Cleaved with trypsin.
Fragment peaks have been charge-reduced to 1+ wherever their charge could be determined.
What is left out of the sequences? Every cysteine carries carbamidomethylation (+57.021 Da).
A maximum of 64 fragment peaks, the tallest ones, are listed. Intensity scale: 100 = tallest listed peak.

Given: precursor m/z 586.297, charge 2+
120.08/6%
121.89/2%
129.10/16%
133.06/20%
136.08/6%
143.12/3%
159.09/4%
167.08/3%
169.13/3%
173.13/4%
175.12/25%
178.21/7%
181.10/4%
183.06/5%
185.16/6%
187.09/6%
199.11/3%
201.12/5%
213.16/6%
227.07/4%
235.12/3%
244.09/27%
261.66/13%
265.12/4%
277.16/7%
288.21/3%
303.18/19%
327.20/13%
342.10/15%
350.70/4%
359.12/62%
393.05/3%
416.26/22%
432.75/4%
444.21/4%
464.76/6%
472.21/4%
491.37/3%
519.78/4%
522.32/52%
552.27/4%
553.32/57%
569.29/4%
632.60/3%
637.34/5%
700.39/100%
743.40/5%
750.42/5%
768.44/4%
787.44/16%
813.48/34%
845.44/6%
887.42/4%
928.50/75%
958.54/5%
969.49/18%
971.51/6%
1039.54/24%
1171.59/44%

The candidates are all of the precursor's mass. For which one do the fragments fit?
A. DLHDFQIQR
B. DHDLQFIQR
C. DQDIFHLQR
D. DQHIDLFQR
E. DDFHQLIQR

C, namely DQDIFHLQR. The b and y ion matches total 3 for A, 3 for B, 13 for C, 5 for D and 3 for E.

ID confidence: 99%
Peak labels: y1 175.12 | y2 303.18 | y3 416.26 | y4 553.32 | y4(2+) 277.16 | y5 700.39 | y5(2+) 350.70 | y6 813.48 | y7 928.50 | y7(2+) 464.76 | b2 244.09 | b3 359.12 | b4 472.21 | y8-17 1039.54 | y8-18(2+) 519.78 | b2-17 227.07 | b3-17 342.10 | a4 444.21 | prec 1171.59 | imm(F) 120.08